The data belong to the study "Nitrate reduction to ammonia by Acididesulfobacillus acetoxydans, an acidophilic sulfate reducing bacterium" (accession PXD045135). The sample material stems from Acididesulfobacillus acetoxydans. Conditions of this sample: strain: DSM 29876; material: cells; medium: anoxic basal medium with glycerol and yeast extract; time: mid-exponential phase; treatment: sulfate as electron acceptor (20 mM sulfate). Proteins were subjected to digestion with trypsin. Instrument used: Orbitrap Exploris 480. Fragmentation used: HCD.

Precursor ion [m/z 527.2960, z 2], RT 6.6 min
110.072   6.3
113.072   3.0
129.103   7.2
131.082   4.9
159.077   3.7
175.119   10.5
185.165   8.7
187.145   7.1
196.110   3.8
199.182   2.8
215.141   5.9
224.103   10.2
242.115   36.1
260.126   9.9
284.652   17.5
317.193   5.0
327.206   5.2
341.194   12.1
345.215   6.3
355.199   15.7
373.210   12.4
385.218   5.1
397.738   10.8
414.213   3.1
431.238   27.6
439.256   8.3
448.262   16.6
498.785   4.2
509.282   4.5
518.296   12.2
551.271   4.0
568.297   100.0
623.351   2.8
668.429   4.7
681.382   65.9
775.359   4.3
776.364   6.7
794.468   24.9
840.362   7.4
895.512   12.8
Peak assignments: 110.072 = Imm-H; 131.082 = a2; 159.077 = b2; 175.119 = y1; 187.145 = int TL-CO; 215.141 = int TL; 242.115 = b3-H2O; 260.126 = b3; 284.652 = y5 2+; 317.193 = y3; 341.194 = y6 2+; 345.215 = a4; 355.199 = b4-H2O; 373.210 = b4; 397.738 = y7 2+; 414.213 = y4-NH3; 431.238 = y4; 439.256 = y8-H2O 2+; 448.262 = y8 2+; 498.785 = y9 2+; 518.296 = precursor-H2O 2+; 551.271 = y5-NH3; 568.297 = y5; 623.351 = b6; 681.382 = y6; 794.468 = y7; 895.512 = y8
Best candidate: GTTLIHNAAR
P(correct): 99%
PTMs: none | Formula: C44H76N16O14 | Bond coverage: 8 of 9 | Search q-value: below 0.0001 | Measured neutral mass: 1052.577 Da | Residues whose order the peaks leave open: none